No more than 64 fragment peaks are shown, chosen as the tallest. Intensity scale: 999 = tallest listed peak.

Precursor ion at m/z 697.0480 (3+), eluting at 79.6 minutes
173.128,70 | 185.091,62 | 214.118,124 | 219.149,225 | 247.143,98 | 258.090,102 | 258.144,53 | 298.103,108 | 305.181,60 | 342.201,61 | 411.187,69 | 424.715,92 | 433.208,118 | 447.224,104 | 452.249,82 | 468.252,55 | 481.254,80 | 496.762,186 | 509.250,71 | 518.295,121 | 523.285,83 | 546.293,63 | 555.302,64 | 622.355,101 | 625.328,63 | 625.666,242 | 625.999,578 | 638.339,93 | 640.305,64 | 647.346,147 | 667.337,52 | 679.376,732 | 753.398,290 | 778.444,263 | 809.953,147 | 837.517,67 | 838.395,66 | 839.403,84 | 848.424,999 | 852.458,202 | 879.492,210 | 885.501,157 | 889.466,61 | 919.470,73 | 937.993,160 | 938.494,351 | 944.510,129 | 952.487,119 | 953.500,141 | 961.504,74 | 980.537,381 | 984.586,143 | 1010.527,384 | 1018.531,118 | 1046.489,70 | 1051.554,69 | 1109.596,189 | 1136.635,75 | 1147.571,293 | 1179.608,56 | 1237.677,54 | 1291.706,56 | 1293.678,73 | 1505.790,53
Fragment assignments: 452.25 (y4); 523.29 (y5 +A); 622.36 (y6 +V); 679.38 (y7 +G); 778.44 (y8 +V); 879.49 (y9 +T); 980.54 (y10 +T); 1136.64 (y12 +GV); 1237.68 (y13 +T); 640.31 (b5); 753.40 (b6 +L); 852.46 (b7 +V); 953.50 (b8 +T); 1010.53 (b9 +G); 1109.60 (b10 +V); 555.30 (b10 2+); 468.25 (b8-H2O 2+); 496.76 (b9-H2O 2+); 546.29 (b10-H2O 2+); 1293.68 (b12-H2O); 647.35 (b12-H2O 2+); 258.14 (VTG internal)
Interpretation: K[+57.0215]GFSYLVTGVTTVGVAYAAK
Estimated confidence: 0.30
Close rivals: [+57.0215]-KGFSYLVTGVTTVGVAYAAK (0.15); something else (0.55)
Localization is not certain.
Neutral mass: 2088.122 Da

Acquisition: The biological source of the sample is Homo sapiens. Protein cleavage by trypsin. Which instrument and fragmentation? Orbitrap Fusion Lumos and HCD.